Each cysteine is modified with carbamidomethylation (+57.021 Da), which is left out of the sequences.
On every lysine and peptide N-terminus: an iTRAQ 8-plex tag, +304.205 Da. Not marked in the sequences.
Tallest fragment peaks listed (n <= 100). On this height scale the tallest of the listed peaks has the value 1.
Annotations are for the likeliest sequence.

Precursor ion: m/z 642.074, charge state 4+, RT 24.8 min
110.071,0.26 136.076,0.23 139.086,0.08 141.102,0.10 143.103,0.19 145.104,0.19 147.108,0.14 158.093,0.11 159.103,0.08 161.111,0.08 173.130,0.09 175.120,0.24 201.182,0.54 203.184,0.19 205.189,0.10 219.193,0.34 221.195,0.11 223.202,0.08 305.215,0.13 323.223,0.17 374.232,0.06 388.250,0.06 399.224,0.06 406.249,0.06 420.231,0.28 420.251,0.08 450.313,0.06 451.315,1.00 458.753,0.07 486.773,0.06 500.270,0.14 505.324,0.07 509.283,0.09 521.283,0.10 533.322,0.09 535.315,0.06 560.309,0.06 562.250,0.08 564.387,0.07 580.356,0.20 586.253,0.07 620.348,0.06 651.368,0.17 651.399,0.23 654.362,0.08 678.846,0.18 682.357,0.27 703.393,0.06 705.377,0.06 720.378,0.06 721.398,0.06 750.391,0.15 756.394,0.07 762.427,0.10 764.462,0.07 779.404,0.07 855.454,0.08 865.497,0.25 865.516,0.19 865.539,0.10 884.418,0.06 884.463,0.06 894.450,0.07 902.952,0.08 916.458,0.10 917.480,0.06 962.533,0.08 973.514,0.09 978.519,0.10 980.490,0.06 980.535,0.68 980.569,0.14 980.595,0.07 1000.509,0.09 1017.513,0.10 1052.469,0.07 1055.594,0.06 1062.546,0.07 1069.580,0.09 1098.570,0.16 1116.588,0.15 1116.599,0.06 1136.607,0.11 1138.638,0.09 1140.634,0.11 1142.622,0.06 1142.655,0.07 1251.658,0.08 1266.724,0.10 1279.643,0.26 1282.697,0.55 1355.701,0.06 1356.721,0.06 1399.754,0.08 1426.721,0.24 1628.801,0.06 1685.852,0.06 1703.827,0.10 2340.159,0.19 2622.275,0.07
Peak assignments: {"y1 +K": 451.315, "y2 +E": 580.356, "y3 +A": 651.399, "b5++": 458.753, "b6 +T": 1017.513, "b7 +V": 1116.599, "b8 +Y": 1279.643, "b9 +F": 1426.721, "b10++ +M": 779.404, "b11 +A": 1628.801, "b12 +G": 1685.852, "y4-NH3": 762.427, "b6-H2O++": 500.270, "b7-H2O": 1098.570, "a8": 1251.658, "imm. H": 110.071, "imm. Y": 136.076}
Candidate: TEFPHTVYFMAGTQAEK
Estimated confidence: 99%
Mods: only the fixed ones
Intensity explained: 25%
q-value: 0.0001
Order taken from the database: T1-H5, T13-Q14
Probably co-isolated: DTISYILR (2+, m/z 642.86): b2 521.283, b4 721.398, y6 764.462, y7 865.516, b5 884.463

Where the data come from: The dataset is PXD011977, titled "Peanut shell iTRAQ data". Organism(s): Arachis hypogaea. The sample: run type: fraction series; material: shell; extract: high-pH reversed-phase peptide fraction; itraq channels: mixed treatment conditions. The protease used was trypsin. Spectra from TripleTOF 5600.